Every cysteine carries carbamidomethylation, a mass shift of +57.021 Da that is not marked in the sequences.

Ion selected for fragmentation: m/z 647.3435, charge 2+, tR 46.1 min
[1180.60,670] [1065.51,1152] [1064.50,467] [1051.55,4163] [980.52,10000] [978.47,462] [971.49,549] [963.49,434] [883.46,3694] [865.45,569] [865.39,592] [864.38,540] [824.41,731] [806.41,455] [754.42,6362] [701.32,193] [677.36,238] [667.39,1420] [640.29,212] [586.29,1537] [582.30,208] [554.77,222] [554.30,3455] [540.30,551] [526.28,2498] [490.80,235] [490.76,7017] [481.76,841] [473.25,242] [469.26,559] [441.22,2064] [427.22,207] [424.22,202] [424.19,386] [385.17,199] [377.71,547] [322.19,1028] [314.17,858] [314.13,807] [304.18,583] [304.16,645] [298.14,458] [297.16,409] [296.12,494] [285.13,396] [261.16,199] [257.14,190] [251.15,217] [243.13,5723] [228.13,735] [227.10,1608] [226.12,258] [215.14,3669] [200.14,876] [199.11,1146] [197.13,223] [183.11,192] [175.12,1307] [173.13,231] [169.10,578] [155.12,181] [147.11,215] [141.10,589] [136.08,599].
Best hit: LEAPESILHER, probability 0.99
Modified residues: none
Chemical formula: C56H92N16O19
Calculated mass: 1292.6725 Da
Precursor mass error: -0.0 ppm
Intensity explained: 80%
Backbone bonds with an ion: 10 of 10
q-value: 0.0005
Source protein: Titin (Ttn, A2ASS6)
Observed mass: 1292.672 Da
Peaks accounted for: 141.10 -> internal AP-CO; 169.10 -> internal AP; 175.12 -> y1; 199.11 -> internal PE-CO; 215.14 -> a2; 227.10 -> internal PE; 243.13 -> b2; 251.15 -> internal LH; 296.12 -> internal PES-H2O; 298.14 -> internal EAP; 304.16 -> y2; 314.13 -> internal PES; 314.17 -> b3; 377.71 -> y6 2+; 385.17 -> internal APES; 424.19 -> y3-NH3; 427.22 -> internal PESI; 441.22 -> y3; 481.76 -> y8-H2O 2+; 490.76 -> y8 2+; 526.28 -> y9 2+; 554.30 -> y4; 667.39 -> y5; 677.36 -> internal PESILH; 754.42 -> y6; 865.45 -> y7-H2O; 883.46 -> y7; 963.49 -> y8-NH3; 980.52 -> y8; 1051.55 -> y9; 1180.60 -> y10

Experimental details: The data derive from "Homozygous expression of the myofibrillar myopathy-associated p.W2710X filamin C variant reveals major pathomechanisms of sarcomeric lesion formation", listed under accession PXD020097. The sample material stems from Mus musculus. Experimental condition: material: soleus muscle fiber sarcoplasm, laser-microdissected; extract: tryptic digest. Peptides were generated by digestion with trypsin. Instrument | Q Exactive.